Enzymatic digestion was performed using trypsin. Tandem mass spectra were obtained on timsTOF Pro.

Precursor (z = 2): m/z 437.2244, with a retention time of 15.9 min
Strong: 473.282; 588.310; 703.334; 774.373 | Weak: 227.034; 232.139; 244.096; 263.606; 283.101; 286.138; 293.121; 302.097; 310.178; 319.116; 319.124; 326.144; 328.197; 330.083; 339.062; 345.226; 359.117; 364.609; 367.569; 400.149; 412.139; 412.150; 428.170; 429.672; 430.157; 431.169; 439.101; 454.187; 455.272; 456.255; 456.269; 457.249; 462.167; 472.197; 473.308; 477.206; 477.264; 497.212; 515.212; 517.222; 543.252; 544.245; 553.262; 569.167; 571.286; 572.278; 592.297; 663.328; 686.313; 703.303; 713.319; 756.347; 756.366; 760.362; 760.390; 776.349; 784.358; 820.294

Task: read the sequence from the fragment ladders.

Precursor record: m/z 437.2244 | charge 2+ | neutral mass 872.434 Da.

From the C-terminus, the y series, with water plus one proton (19.018) as its origin:
y2 232.139: +213.121 = possibly G + R, or N + V
y3 345.226: +113.087 = L/I
y4 473.282: +128.056 = Q
y5 588.310: +115.028 = D
y6 703.334: +115.024 = D
y7 774.373: +71.039 = A
Remainder from the last y ion to MH+: 99.07 = V

Sequence with mass gaps: VADDQL[213.121 Da]. I and L are not distinguished.

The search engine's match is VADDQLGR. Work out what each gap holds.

GR weighs 213.123, for the gap of 213.121.
Its calculated mass is 872.435 Da, and the precursor gives 872.434.

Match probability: 99%
Annotated peaks:
mz,ion
232.139,y2+
345.226,y3+
473.282,y4+
588.310,y5+
703.334,y6+
774.373,y7+
286.138,b3+
328.197,y3-NH3+
455.272,y4-H2O+
456.255,y4-NH3+
571.286,y5-NH3+
686.313,y6-NH3+
756.366,y7-H2O+
302.097,ADD internal
359.117,DDQ internal
430.157,ADDQ internal